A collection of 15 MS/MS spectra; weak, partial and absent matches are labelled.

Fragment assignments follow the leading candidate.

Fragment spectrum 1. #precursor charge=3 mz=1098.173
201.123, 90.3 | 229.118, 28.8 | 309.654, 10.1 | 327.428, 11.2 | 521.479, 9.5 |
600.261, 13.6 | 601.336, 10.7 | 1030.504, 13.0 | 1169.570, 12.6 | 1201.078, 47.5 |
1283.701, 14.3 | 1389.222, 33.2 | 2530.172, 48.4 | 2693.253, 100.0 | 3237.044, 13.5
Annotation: none made
Call: no peptide assigned

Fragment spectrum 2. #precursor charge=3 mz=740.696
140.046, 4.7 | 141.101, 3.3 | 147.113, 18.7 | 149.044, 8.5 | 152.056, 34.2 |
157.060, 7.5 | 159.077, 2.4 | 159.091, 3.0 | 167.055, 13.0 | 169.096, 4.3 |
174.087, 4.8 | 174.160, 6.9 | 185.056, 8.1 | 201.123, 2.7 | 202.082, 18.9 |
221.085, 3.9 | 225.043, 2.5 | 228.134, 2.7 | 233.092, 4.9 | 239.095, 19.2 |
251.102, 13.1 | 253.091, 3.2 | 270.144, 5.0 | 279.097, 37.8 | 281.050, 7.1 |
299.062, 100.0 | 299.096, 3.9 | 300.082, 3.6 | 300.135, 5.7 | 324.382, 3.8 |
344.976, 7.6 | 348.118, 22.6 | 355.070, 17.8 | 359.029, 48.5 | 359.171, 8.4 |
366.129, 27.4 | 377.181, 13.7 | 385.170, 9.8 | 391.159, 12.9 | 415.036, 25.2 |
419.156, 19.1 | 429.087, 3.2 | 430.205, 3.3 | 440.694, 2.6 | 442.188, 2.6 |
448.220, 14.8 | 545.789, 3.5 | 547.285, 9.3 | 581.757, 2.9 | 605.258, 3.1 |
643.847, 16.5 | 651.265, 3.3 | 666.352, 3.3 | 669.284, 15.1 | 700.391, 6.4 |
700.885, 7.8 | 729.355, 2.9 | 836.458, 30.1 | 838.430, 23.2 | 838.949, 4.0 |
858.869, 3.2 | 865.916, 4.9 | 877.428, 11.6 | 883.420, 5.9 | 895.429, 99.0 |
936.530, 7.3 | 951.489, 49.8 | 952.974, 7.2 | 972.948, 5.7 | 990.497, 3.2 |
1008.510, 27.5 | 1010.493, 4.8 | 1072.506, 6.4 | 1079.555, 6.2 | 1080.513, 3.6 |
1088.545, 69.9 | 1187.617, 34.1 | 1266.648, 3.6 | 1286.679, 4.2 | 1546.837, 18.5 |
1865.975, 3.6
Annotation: 666.352 y5; 836.458 y7; 951.489 y8; 1088.545 y9; 1187.617 y10; 1286.679 y11; 643.847 y11²⁺; 700.391 y12²⁺; 1546.837 y13; 838.430 y14²⁺; 202.082 b2; 185.056 b2-NH3; 299.096 b3-H2O; 300.082 b3-NH3; 174.087 a2; 391.159 int NEF
Call: SNDNNEFLVVHN(+0.98)GIITNYR (99%)
PTMs: deamidation on N12
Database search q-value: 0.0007

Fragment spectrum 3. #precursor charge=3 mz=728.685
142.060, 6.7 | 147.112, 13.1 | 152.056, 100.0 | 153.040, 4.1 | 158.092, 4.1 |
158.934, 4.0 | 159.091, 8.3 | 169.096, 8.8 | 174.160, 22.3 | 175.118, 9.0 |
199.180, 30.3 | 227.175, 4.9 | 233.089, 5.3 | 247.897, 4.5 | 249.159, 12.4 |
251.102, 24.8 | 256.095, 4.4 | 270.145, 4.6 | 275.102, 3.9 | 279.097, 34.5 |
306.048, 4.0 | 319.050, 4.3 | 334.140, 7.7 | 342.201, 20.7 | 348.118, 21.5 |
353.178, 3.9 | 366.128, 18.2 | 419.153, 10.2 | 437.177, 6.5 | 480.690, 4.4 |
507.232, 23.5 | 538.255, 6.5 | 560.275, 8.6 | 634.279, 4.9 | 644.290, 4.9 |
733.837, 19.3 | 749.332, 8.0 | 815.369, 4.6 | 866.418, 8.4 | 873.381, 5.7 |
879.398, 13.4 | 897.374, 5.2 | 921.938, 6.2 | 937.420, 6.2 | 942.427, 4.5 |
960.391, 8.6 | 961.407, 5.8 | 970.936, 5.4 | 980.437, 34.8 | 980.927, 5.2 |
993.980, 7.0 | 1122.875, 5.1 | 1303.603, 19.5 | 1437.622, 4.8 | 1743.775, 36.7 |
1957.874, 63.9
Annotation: 175.118 y1; 507.232 y4; 1303.603 y11; 733.837 y12²⁺; 815.369 y13²⁺; 1743.775 y14; 1957.874 y16; 227.175 b2; 342.201 b3; 158.092 y1-NH3; 961.407 y8-NH3; 199.180 a2
Call: IIDVNYYPVEEARN(+0.98)SNMR (85%)
PTMs: deamidation on N14
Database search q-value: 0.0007

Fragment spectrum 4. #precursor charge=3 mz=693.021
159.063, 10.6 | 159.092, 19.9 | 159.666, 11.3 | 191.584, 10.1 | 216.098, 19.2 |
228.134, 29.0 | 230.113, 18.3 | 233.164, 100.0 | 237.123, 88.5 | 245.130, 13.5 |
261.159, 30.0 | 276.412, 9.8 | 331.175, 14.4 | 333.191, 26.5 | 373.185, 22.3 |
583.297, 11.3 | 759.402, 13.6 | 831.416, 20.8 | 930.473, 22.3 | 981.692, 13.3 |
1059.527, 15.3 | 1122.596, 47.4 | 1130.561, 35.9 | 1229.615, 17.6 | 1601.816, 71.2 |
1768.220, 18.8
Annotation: 583.297 y5; 831.416 y7; 930.473 y8; 1059.527 y9; 1130.561 y10; 1229.615 y11; 1601.816 y14; 261.159 b2; 233.164 a2; 216.098 int SQ; 228.134 int QV; 245.130 int PF; 373.185 int QPF
Call: FLSQPFQVAEVFTGH(+57.02)QGK (40%)

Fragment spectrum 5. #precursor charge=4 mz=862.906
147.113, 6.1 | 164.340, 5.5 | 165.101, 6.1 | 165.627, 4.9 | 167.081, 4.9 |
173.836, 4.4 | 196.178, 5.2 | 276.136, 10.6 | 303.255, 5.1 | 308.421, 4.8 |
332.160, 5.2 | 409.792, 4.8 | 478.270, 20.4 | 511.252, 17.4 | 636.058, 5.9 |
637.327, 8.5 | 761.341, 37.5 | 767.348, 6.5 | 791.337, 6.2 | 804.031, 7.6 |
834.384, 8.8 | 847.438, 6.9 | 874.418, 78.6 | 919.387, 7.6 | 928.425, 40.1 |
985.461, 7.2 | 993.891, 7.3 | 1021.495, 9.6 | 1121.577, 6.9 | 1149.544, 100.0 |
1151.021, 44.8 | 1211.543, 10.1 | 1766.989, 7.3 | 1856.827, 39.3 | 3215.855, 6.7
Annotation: 147.113 y1; 478.270 y4; 834.384 y15²⁺; 761.341 b6; 874.418 b7; 1021.495 b8; 511.252 b8²⁺; 1149.544 b9; 276.136 int FQ; 332.160 int PSF
Call: FRC(+57.02)PEALFQPSFLGMESAGIHETSYN(+0.98)SIMK (80%)

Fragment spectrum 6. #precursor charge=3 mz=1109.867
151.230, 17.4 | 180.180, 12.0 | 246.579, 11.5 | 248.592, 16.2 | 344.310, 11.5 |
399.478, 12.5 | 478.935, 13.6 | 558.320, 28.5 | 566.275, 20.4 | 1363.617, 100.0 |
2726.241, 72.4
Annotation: 558.320 y6; 2726.241 y30; 1363.617 y30²⁺
Call: VVSLTTPGTGSSSSSTSSSSSASSTSSHQVPSLGGK as its M+1 isotope (60%)

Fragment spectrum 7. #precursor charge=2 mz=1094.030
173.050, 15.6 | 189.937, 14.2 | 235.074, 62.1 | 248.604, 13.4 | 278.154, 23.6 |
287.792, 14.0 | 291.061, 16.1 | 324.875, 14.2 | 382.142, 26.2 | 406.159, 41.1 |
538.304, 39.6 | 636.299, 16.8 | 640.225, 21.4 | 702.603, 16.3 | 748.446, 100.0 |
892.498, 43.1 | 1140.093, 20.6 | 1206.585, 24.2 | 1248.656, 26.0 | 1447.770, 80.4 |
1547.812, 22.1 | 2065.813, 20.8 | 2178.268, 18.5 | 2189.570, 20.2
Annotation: 278.154 y2; 538.304 y4; 748.446 y6; 892.498 y8; 1248.656 y11; 1447.770 y13; 235.074 b2; 382.142 b3; 640.225 b5; 406.159 int FEE
Call: SM(+15.99)FEEVAQEVQGSPIFLMK as its M+1 isotope (99%)
PTMs: oxidation on M2
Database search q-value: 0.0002

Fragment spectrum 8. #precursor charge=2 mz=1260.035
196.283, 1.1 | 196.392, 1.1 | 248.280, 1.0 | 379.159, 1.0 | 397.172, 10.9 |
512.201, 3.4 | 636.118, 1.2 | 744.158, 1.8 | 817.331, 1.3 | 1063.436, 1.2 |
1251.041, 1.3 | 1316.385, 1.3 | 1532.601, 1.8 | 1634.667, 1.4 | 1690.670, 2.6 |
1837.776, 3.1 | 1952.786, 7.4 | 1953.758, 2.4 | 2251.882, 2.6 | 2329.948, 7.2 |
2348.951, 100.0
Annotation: none made
Call: unknown

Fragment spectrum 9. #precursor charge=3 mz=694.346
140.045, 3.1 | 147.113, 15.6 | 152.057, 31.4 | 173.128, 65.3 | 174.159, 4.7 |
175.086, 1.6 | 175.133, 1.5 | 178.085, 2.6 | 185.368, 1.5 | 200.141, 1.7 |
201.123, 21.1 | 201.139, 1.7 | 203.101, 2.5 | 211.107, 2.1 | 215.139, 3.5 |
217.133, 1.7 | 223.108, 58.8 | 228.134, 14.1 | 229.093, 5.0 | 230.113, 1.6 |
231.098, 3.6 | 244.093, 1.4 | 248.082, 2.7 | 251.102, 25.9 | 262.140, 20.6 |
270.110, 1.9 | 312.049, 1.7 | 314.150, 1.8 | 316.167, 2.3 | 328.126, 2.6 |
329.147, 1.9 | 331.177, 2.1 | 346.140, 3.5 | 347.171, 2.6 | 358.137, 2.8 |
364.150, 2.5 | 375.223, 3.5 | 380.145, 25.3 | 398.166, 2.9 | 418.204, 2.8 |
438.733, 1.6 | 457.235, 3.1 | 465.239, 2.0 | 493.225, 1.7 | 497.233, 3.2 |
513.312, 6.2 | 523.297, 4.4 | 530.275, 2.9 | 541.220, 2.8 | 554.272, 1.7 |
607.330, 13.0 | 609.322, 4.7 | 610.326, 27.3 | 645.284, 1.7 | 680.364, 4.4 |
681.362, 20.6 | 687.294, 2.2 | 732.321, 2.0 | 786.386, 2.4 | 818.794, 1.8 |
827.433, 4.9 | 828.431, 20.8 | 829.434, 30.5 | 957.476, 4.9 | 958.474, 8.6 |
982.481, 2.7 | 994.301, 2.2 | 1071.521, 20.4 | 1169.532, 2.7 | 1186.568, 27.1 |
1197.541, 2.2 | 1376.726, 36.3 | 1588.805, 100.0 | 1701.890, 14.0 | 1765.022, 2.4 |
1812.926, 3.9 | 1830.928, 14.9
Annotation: none made
Call: none found

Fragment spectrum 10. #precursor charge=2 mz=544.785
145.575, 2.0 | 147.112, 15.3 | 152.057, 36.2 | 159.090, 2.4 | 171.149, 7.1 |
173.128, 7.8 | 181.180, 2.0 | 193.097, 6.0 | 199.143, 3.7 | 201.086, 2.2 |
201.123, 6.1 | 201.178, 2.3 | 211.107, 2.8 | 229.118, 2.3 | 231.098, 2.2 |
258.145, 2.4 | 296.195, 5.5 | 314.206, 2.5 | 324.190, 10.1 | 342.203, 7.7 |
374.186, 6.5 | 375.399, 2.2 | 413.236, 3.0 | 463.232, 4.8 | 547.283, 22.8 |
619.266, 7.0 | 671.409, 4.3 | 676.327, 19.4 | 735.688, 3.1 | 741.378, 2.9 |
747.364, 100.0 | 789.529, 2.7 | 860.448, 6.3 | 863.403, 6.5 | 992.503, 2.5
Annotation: 147.112 y1; 547.283 y4; 676.327 y5; 747.364 y6; 374.186 y6²⁺; 860.448 y7; 229.118 b2; 342.203 b3; 413.236 b4; 211.107 b2-H2O; 324.190 b3-H2O; 201.123 a2; 314.206 a3; 201.086 int AE
Call: (+27.99)-LSIAEERDK (75%) / LS(+27.99)IAEERDK (15%)

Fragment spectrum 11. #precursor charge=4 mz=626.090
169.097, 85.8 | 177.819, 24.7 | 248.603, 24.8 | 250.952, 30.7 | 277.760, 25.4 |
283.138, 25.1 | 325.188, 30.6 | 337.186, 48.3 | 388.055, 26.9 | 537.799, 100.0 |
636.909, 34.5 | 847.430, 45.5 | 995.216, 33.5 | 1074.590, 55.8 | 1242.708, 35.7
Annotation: 1074.590 y10; 537.799 y10²⁺; 169.097 b2; 337.186 b4
Call: PAPAQLAASAAAAPAPAPAFDEAALLK (60%)

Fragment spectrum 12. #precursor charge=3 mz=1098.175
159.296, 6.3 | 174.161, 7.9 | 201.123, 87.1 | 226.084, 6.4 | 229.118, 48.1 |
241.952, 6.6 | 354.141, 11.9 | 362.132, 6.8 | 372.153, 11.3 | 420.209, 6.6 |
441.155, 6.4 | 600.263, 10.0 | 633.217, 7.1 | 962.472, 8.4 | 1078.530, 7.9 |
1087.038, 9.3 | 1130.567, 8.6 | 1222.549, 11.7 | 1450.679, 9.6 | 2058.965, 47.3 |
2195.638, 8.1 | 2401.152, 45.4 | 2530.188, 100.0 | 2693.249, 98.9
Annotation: 420.209 y4; 1222.549 y12; 1450.679 y14; 2058.965 y19; 2401.152 y22; 2530.188 y23; 2693.249 y24; 229.118 b2; 600.263 b5; 201.123 a2; 354.141 int ENQ-H2O; 372.153 int ENQ
Call: DIENQYETQITQIEHEVSSSGQEVQS(+27.99)SAK (15%) / DIENQYETQITQIEHEVSSSGQEVQSS(+27.99)AK (15%)

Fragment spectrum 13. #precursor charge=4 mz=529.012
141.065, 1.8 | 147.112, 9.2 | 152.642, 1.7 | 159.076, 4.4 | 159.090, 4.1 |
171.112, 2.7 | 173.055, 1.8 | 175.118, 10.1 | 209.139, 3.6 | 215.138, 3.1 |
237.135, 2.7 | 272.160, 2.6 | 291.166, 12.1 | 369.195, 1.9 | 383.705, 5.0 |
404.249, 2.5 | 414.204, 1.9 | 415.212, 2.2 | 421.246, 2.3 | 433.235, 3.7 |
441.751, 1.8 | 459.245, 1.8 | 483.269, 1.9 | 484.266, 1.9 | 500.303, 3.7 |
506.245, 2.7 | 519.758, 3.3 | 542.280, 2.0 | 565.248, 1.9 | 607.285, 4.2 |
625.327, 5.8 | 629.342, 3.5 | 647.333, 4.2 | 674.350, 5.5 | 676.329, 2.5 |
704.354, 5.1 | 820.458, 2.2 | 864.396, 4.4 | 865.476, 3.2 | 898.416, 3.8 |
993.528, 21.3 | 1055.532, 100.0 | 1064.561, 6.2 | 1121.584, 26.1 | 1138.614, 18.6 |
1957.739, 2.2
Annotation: 147.112 y1; 291.166 y3; 404.249 y4; 647.333 y6; 704.354 y7; 864.396 y8; 629.342 b5; 383.705 b6²⁺; 865.476 b7; 433.235 b7²⁺; 993.528 b8; 1064.561 b9; 1121.584 b10; 625.327 b11²⁺
Call: MREIVHVQAGQC(+57.02)GN(+0.98)QIGSK (70%) / MREIVHVQAGQC(+57.02)GNQ(+0.98)IGSK (30%)

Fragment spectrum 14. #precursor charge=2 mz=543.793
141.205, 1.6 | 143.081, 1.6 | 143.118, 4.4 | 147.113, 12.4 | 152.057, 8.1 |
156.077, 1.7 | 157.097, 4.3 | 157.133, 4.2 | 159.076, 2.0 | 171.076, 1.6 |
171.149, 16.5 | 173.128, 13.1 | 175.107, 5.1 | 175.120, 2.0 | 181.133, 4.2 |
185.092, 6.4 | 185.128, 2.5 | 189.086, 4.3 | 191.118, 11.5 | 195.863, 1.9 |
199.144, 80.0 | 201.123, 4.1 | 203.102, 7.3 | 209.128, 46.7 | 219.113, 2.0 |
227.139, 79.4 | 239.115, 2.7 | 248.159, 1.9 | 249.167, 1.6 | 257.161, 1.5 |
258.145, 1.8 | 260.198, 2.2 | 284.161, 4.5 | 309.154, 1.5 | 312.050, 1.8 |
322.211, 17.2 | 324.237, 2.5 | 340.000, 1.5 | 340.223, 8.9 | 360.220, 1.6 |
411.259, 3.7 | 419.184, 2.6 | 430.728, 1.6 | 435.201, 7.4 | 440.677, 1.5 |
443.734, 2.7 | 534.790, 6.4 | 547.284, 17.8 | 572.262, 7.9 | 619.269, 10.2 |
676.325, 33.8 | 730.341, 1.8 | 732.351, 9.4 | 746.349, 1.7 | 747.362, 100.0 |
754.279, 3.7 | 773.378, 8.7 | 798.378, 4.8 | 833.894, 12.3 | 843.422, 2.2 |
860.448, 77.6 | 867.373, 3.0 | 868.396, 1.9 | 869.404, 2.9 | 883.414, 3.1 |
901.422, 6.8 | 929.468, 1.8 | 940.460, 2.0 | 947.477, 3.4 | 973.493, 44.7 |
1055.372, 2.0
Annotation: 147.113 y1; 547.284 y4; 676.325 y5; 747.362 y6; 860.448 y7; 430.728 y7²⁺; 947.477 y8; 227.139 b2; 340.223 b3; 411.259 b4; 730.341 y6-NH3; 843.422 y7-NH3; 929.468 y8-H2O; 209.128 b2-H2O; 322.211 b3-H2O; 199.144 a2; 534.790 precursor-H2O²⁺; 157.133 int IA-CO; 173.128 int SI-CO; 185.128 int IA; 201.123 int SI
Call: (+26.02)-LSIAEERDK (85%)
PTMs: an acetaldehyde adduct on the N-terminus
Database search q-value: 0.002

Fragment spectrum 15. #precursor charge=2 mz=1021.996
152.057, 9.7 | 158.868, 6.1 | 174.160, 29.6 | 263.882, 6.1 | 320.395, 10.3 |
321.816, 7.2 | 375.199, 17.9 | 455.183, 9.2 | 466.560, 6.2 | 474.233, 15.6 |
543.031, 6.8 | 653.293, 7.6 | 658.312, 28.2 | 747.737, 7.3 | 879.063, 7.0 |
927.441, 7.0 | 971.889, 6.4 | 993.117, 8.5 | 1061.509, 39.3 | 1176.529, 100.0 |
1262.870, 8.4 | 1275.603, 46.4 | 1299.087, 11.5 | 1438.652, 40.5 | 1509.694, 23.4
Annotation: 375.199 y3; 658.312 y6; 1061.509 y9; 1176.529 y10; 1275.603 y11; 1438.652 y12; 1509.694 y13
Call: LSLGYAYVN(+0.98)FQQPADAER (90%)
PTMs: deamidation on N9
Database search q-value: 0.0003

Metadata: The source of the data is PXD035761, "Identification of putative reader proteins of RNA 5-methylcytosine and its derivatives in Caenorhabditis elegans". Sample origin: Caenorhabditis elegans. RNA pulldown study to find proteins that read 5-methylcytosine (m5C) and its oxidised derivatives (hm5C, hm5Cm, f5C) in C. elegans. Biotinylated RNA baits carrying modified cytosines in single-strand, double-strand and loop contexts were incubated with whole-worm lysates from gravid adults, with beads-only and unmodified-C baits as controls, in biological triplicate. The protease here was trypsin. Tandem mass spectra were obtained on Q Exactive. Fragment m/z values are singly charged equivalents where a charge could be assigned, and as recorded otherwise.